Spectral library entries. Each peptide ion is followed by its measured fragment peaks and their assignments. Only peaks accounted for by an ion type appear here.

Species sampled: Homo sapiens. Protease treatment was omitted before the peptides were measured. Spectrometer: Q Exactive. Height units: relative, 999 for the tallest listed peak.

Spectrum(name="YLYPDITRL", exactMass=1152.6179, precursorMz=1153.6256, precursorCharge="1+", ms2=[(86.096, 317, "immonium L/I"), (136.075, 424, "immonium Y"), (185.091, 47, "int. PD-CO"), (213.086, 402, "int. PD"), (215.138, 74, "int. IT"), (249.159, 317, "a2"), (277.154, 479, "b2"), (288.202, 65, "y2"), (326.170, 303, "int. PDI"), (371.238, 54, "y3-H2O"), (376.149, 166, "int. YPD"), (389.249, 423, "y3"), (427.218, 108, "int. PDIT"), (440.217, 98, "b3"), (485.307, 49, "y4-NH3"), (489.232, 70, "int. LYPD"), (502.333, 999, "y4"), (652.296, 46, "b5"), (697.385, 415, "y6-NH3"), (714.412, 187, "y6"), (765.376, 51, "b6"), (860.449, 170, "y7-NH3"), (877.477, 68, "y7"), (1022.528, 109, "b8"), (1136.591, 121, "parent-NH3")])
Assignment confidence: 0.98